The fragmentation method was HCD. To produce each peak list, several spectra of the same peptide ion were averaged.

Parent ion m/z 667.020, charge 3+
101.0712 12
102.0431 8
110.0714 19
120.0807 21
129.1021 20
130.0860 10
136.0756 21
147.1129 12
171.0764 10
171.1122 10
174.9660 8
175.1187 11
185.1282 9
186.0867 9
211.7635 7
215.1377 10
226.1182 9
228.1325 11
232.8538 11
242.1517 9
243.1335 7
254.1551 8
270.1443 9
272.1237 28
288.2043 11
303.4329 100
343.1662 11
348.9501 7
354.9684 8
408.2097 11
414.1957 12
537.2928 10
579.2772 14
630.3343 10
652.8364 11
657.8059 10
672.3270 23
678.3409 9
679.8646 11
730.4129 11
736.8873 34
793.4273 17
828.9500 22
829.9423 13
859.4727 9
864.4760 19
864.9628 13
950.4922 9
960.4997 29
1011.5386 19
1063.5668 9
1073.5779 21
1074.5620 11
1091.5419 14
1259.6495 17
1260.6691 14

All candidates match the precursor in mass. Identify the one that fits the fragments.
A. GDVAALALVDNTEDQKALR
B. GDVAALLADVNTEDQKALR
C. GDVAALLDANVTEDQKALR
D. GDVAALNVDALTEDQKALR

D fits best.

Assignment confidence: confident, 99%
Fragment annotation: 175.12 = y1, 288.20 = y2, 730.41 = y6, 859.47 = y7, 960.50 = y8, 1073.58 = y9, 537.29 = y9(2+), 1259.65 = y11, 630.33 = y11(2+), 679.86 = y12(2+), 736.89 = y13(2+), 793.43 = y14(2+), 828.95 = y15(2+), 864.48 = y16(2+), 272.12 = b3, 343.17 = b4, 414.20 = b5, 242.15 = int. VAA, 101.07 = immonium Q, 1260.67 = y11 13C